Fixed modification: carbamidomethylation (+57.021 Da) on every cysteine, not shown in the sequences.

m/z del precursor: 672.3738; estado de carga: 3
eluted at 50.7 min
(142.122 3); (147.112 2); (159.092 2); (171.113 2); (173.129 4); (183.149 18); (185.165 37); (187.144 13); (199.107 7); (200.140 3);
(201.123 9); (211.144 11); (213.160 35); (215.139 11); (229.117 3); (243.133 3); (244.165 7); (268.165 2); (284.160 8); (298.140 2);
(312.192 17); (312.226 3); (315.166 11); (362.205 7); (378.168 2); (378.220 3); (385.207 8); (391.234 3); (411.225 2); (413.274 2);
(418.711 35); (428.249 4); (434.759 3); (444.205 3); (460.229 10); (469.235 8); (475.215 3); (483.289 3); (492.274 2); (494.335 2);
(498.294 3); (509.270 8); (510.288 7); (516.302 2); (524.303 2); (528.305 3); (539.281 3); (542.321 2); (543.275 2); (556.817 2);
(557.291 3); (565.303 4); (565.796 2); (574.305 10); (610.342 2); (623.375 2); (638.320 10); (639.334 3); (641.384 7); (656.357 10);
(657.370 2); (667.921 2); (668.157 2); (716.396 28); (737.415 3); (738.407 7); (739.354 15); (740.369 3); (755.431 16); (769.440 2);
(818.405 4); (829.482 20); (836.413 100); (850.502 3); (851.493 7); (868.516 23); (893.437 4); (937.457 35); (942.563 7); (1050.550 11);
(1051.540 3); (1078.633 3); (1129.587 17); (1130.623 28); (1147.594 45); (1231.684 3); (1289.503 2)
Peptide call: VLVESLNLPLTPTEFSQK (0.99)
Chemical formula: C92H151N21O29; Theoretical neutral mass: 2014.0987 Da; Intensity explained: 72%; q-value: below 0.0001; From protein: Pseudouridine-5'-phosphatase (NEZAVI_LOCUS12553, A0A9P0HK33); Organism: Nezara viridula
Fragment annotation:
147.112: y(1)+
362.205: y(3)+
509.270: y(4)+
638.320: y(5)+
739.354: y(6)+
836.413: y(7)+
418.711: y(7)++
937.457: y(8)+
469.235: y(8)++
1050.550: y(9)+
1147.594: y(10)+
574.305: y(10)++
213.160: b(2)+
312.226: b(3)+
528.305: b(5)+
641.384: b(6)+
755.431: b(7)+
868.516: b(8)+
1078.633: b(10)+
818.405: y(7)-H2O+
460.229: y(8)-H2O++
1129.587: y(10)-H2O+
565.303: y(10)-H2O++
565.796: y(10)-NH3++
510.288: b(5)-H2O+
623.375: b(6)-H2O+
737.415: b(7)-H2O+
738.407: b(7)-NH3+
850.502: b(8)-H2O+
851.493: b(8)-NH3+
185.165: a(2)+
171.113: internal-TP-CO
173.129: internal-SL-CO
183.149: internal-LP-CO
199.107: internal-TP
201.123: internal-SL
211.144: internal-LP
229.117: internal-VE
312.192: internal-PLT
315.166: internal-SLN
378.168: internal-TEF
428.249: internal-SLNL
444.205: internal-ESLN
475.215: internal-PTEF
639.334: internal-PLTPTE
Another precursor seems to contribute: ITSTILPDLFPK/2 at m/z 672.89, with b(2)+ 215.139, y(2)+ 244.165, y(3)+ 391.234, b(5)+ 516.302, y(6)+ 716.396, y(7)+ 829.482, y(8)+ 942.563, y(11)+ 1231.684

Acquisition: The sample under study is from Nezara viridula. Recorded for this sample: material: salivary glands; sex and stage: mature female; extract: soluble protein extract, trypsin digest. Digestion enzyme: trypsin. These spectra were measured on Q Exactive Plus.